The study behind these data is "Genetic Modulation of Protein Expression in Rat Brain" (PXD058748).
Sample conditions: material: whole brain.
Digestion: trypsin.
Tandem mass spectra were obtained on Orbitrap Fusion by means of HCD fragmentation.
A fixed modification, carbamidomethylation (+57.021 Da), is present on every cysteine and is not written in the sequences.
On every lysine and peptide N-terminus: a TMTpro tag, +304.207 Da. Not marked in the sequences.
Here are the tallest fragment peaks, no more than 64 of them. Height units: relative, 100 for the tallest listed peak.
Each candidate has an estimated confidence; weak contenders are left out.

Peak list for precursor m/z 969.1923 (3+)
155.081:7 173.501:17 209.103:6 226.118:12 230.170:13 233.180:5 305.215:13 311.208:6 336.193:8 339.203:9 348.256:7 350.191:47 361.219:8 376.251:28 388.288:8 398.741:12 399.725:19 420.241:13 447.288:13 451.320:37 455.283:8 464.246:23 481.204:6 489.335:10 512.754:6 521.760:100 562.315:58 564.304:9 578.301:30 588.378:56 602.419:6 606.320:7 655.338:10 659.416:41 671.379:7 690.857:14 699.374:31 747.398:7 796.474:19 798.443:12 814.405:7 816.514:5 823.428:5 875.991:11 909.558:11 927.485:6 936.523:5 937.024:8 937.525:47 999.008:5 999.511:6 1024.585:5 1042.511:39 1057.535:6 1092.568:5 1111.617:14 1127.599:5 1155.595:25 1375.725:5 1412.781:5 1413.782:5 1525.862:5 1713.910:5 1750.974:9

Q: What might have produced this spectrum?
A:
  AADHVEDLPGALSTLSDLHAHK [0.99]

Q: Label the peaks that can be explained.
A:
155.081 int. PG
209.103 int. HA
226.118 int. PGA
305.215 intact tag
339.203 int. LPGA
348.256 a1
350.191 b4^2+
376.251 b1
398.741 y4^2+
399.725 b5^2+
447.288 b2
451.320 y1
455.283 y5^2+
464.246 b6^2+
481.204 int. DHVE
512.754 b7-H2O^2+
521.760 b7^2+
562.315 b3
578.301 b8^2+
588.378 y2
655.338 b10^2+
659.416 y3
671.379 a4
690.857 b11^2+
699.374 b4
747.398 b12^2+
796.474 y4
798.443 b5
875.991 y14^2+
909.558 y5
927.485 b6
999.008 b17^2+
999.511 b17^2+ isotope
1024.585 y6
1042.511 b7
1111.617 y7
1127.599 a8
1155.595 b8
1412.781 y10
1413.782 y10 isotope
1525.862 y11
1750.974 y14